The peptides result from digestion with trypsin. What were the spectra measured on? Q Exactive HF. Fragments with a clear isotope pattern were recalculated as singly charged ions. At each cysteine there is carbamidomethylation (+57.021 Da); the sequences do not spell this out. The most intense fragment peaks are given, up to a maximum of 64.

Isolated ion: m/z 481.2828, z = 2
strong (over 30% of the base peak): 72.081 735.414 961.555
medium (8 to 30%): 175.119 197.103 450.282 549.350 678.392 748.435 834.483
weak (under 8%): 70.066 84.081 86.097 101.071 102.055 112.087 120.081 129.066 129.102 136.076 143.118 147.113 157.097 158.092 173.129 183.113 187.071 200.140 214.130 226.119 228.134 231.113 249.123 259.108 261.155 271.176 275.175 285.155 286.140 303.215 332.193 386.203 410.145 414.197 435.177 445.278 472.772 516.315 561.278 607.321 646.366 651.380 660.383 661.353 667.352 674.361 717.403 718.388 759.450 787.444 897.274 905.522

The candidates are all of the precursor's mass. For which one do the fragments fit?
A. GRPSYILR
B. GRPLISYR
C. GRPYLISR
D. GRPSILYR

Result: A, GRPSYILR. A count of matched b and y ions gives 7 for A, 5 for B, 5 for C and 5 for D.

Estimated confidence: confident, 99%
Assignments: 70.066 [Imm-P]; 86.097 [Imm-L/I]; 112.087 [Imm-R-NH3]; 136.076 [Imm-Y]; 158.092 [y1-NH3]; 175.119 [y1]; 197.103 [b2-NH3]; 214.130 [b2]; 271.176 [y2-NH3]; 472.772 [parent-NH3(2+)]; 561.278 [b5]; 646.366 [a6]; 651.380 [y5]; 674.361 [b6]; 748.435 [y6]; 759.450 [a7]; 787.444 [b7]; 961.555 [parent]